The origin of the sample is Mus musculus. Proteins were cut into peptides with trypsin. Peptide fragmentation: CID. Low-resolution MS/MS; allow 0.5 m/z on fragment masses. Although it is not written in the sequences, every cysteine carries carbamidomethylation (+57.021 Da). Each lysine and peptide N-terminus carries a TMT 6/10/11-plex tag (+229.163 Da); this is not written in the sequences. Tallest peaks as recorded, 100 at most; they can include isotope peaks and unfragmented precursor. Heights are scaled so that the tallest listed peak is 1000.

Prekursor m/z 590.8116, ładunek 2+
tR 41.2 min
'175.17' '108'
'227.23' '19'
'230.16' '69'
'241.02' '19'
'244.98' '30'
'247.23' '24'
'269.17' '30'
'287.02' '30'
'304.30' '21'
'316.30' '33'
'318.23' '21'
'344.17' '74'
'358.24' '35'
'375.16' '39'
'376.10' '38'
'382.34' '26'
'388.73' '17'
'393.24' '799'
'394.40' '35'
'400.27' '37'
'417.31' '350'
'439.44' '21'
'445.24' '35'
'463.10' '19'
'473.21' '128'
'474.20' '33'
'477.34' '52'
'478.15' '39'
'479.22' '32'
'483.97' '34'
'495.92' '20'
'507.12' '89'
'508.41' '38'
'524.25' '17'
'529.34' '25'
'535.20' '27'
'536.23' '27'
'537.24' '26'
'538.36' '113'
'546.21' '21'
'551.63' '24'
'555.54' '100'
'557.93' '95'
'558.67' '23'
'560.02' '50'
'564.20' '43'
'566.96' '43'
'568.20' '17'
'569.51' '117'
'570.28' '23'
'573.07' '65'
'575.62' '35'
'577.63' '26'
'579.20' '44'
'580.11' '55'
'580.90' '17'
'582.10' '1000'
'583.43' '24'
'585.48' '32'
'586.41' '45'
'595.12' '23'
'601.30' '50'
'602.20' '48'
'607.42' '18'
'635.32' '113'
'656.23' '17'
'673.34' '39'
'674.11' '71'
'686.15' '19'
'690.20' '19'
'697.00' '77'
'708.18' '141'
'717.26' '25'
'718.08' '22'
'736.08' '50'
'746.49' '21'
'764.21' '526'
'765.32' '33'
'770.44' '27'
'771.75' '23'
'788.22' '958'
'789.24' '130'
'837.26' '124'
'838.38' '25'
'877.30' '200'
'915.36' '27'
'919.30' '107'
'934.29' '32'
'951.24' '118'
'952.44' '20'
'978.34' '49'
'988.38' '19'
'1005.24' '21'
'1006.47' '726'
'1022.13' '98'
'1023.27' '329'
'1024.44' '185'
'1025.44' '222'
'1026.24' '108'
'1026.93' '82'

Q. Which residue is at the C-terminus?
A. R = arginine.

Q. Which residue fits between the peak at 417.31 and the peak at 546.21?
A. Subtraction gives 128.90, which matches the residue mass of glutamate (E) (129.04).

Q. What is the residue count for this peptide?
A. It has 7 residues.

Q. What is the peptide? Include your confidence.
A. NYQELER
Confidence in the match: near certain

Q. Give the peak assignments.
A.
175.17,y1
417.31,y3
546.21,y4
837.26,y6
344.17,b1
507.12,b2
635.32,b3
764.21,b4
877.30,b5
1006.47,b6
287.02,y2-NH3
582.10,p-H2O 2+
765.32,b4 iso1
838.38,y6 iso1

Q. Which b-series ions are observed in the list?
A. b1, b2, b3, b4, b5 and b6.

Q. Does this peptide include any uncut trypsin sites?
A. No missed cleavages.

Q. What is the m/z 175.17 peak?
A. Assignment for m/z 175.17: y1, i.e. the last residue (R), charge 1+.

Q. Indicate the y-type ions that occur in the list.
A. y1, y3, y4 and y6.